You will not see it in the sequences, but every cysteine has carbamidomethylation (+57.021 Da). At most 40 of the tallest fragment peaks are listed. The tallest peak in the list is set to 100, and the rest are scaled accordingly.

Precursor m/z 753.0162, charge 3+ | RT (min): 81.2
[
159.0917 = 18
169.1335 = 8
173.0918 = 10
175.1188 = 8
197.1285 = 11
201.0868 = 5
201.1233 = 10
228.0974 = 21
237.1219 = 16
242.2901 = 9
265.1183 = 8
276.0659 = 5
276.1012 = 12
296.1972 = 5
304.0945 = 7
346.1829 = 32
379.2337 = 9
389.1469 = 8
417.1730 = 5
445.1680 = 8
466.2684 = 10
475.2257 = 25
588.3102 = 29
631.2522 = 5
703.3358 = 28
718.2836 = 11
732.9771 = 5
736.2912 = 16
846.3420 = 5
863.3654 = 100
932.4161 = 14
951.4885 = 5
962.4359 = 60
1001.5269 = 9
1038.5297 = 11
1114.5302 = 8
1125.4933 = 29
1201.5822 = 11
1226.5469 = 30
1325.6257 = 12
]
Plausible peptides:
#1 EAFDWSPVVTYVCDLEGNR | very high
Modified residues: only the fixed ones | Calculated monoisotopic mass: 2256.0157 Da | Share of listed intensity explained: 81% | Bond coverage: 12 of 18 | Protein: Nicotinamide N-methyltransferase (NNMT, P40261) | Organism: Homo sapiens | Neutral mass: 2256.027 Da | Order not shown by the fragments: E1-A2, F3-S6, P7-V8, G17-N18
Ions assigned: y1 at 175.1188 | y3 at 346.1829 | y4 at 475.2257 | y5 at 588.3102 | y6 at 703.3358 | y7 at 863.3654 | y8 at 962.4359 | y9 at 1125.4933 | y10 at 1226.5469 | y11 at 1325.6257 | b2 at 201.0868 | b6 at 736.2912 | b8 at 932.4161 | y7-NH3 at 846.3420 | b4-H2O at 445.1680 | b5-H2O at 631.2522 | b6-H2O at 718.2836 | a2 at 173.0918 | int PV-CO at 169.1335 | int PV at 197.1285 | int VT at 201.1233 | int TY-CO at 237.1219 | int TY at 265.1183 | int CD at 276.0659 | int PVV at 296.1972 | int DWS at 389.1469 | immonium W at 159.0917

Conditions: Species of origin: Homo sapiens. The sample: strain: HCA2-hTert; material: primary fibroblasts; genotype: ATG7 knockout; treatment: heavy SILAC labeling (13C6 Arg, 13C6 Lys); time: 4 days of labeling; medium: SILAC MEM with 15% dialyzed FBS; setting: confluent quiescent culture. Fragmentation method: HCD.